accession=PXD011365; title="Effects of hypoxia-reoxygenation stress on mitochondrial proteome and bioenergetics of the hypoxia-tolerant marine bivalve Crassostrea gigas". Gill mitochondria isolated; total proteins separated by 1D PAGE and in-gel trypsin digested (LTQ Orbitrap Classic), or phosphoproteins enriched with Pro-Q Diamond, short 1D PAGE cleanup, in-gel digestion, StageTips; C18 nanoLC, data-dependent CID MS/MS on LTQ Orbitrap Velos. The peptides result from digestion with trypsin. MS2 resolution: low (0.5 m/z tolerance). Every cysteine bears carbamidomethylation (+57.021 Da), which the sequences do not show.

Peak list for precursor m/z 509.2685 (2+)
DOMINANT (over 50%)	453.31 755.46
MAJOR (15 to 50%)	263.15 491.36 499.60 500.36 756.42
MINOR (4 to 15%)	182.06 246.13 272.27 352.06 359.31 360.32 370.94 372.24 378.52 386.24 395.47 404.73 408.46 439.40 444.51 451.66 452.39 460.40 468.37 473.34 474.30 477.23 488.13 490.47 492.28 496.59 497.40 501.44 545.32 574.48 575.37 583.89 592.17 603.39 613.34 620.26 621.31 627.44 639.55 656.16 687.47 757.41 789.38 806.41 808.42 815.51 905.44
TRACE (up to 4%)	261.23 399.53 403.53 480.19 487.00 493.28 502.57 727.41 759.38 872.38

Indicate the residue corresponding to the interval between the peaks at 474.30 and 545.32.
Delta = 71.02; match: alanine (A) (residue mass 71.04).

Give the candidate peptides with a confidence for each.
1. DM[+15.9949]PIADLVK | confident, 99%

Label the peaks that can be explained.
246.13: y2
263.15: b2
359.31: y3
378.52: y7^2
473.34: b4
474.30: y4
545.32: y5
755.46: y7
756.42: y7 isotope

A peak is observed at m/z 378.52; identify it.
Assignment for m/z 378.52: y7^2, i.e. the last 7 residues (PIADLVK), charge 2+.

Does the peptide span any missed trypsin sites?
Count: 0.

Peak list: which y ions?
y2, y3, y4, y5 and y7.